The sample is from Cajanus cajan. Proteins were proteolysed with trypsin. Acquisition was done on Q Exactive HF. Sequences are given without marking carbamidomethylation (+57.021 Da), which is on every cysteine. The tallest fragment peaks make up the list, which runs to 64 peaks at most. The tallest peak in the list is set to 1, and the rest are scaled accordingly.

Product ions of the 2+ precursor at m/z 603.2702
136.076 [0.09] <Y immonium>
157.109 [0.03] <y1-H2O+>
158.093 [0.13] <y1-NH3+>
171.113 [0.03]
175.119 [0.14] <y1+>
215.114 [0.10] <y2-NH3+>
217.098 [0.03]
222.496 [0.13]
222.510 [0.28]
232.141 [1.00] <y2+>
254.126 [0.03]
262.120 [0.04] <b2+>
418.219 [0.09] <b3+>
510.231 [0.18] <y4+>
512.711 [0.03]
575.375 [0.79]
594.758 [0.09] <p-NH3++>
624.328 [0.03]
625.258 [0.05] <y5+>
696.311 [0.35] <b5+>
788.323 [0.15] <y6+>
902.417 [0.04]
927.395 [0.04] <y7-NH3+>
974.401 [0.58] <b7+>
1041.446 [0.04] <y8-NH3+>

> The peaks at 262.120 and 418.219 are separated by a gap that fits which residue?
Here the gap is 156.099, a match for arginine (R) with its residue mass of 156.101.

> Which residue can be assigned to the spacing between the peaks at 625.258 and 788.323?
With a residue mass of 163.063, tyrosine (Y) matches the gap of 163.065.

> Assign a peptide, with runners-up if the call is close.
FNRYDYDGR, 99%